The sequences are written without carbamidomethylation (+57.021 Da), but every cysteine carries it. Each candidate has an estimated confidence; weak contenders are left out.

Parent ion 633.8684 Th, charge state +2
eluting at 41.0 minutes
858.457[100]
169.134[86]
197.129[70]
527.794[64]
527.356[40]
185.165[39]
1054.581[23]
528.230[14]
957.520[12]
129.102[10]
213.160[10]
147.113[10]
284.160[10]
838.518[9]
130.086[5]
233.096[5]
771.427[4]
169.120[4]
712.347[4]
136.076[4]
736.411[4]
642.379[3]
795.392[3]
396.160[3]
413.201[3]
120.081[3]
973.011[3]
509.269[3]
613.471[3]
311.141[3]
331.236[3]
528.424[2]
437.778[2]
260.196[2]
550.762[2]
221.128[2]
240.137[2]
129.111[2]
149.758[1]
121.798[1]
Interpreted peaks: 147.113: y1 +K; 260.196: y2 +I; 331.236: y3 +A; 527.356: y5 +PV; 642.379: y6 +D; 771.427: y7 +E; 858.457: y8 +S; 957.520: y9 +V; 1054.581: y10 +P; 527.794: y10++; 213.160: b2 +LV; 129.102: y1-H2O; 130.086: y1-NH3; 185.165: a2; 169.134: internal VP-CO; 197.129: internal VP; 284.160: internal PVS; 413.201: internal PVSE; 528.230: internal PVSED
Rank 1: LVPVSEDPVAIK (very high, 99%)
Modifications: none; Formula: C58H99N13O18; Monoisotopic mass: 1265.7231 Da; Share of listed intensity explained: 89%; Bonds covered: 9 of 11; Protein match: Ubiquitin carboxyl-terminal hydrolase 10 (USP10, Q14694); Position in protein: 384-395; Organism: Homo sapiens; Neutral mass: 1265.722 Da; Order taken from the database: L1-V2, P8-V9

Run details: Derived from Homo sapiens. For these spectra the fragmentation method was HCD.